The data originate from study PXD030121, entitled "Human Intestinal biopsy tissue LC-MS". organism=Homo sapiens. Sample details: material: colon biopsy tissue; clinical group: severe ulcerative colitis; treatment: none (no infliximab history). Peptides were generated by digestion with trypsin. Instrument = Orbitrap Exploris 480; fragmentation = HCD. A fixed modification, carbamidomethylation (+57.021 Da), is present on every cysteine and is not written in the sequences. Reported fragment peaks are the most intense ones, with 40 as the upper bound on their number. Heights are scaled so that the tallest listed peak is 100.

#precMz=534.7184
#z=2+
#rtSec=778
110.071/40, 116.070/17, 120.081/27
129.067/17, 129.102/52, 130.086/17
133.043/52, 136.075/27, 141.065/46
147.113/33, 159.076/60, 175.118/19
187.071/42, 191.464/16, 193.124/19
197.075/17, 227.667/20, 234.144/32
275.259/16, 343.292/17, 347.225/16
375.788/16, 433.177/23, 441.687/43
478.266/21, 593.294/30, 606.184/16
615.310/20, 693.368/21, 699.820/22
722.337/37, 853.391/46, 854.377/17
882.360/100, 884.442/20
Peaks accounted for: 129.102 y1-H2O, 130.086 y1-NH3, 133.043 imm(C(cam)), 147.113 y1, 159.076 a2, 187.071 b2, 234.144 y2, 347.225 y3, 433.177 y7-NH3^2, 441.687 y7^2, 478.266 y4, 593.294 y5, 722.337 y6, 882.360 y7
Interpretation: GECEDMLSK (prob. 99%)
PTMs: only the fixed ones; Chemical formula: C41H69N11O18S2; Precursor error: -3.8 ppm; Intensity explained: 54%; Bonds covered: 7 of 8; Protein's organism: Homo sapiens; Neutral mass: 1067.422 Da; Order not shown by the fragments: G1-E2